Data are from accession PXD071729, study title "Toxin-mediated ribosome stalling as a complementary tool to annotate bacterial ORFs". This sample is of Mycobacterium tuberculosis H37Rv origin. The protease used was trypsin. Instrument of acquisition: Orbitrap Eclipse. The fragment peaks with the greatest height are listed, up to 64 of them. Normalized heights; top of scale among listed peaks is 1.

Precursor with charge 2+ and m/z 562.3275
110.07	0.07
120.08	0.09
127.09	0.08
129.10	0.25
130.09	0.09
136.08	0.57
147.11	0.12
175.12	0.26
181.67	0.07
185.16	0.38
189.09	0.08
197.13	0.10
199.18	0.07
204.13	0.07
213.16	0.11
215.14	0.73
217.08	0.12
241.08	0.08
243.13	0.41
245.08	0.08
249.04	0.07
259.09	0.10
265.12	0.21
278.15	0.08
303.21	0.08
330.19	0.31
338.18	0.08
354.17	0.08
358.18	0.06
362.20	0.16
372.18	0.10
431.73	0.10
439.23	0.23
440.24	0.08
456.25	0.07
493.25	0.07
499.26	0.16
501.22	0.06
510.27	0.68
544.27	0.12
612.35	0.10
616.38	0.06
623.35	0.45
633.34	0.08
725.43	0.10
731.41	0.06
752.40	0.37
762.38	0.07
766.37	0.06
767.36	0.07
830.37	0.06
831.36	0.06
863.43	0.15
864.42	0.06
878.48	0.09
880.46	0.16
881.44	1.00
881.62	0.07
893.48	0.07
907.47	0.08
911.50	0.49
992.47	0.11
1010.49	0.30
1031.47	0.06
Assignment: LVGEILHGTGK [very strong, 99%]
Modified residues: none | Formula: C50H86N14O15 | Matched intensity: 20% | Protein match: Phosphoserine phosphatase SerB1 (serB1, P9WGJ3) | Neutral mass: 1122.640 Da | Order not shown by the fragments: L1-V2, G3-E4, G8-T9
Fragment matches: 110.07: imm. H | 129.10: y1-H2O | 130.09: y1-NH3 | 147.11: y1 | 185.16: a2 | 204.13: y2 | 213.16: b2 | 362.20: y4 | 456.25: y9 2+ | 499.26: y5 | 612.35: y6 | 725.43: y7 | 893.48: y9-H2O | 911.50: y9
Probably co-isolated: LEQEIATYR/2 at m/z 561.79, with 175.12: y1 | 243.13: b2 | 338.18: y2 | 439.23: y3 | 510.27: y4 | 623.35: y5 | 752.40: y6 | 880.46: y7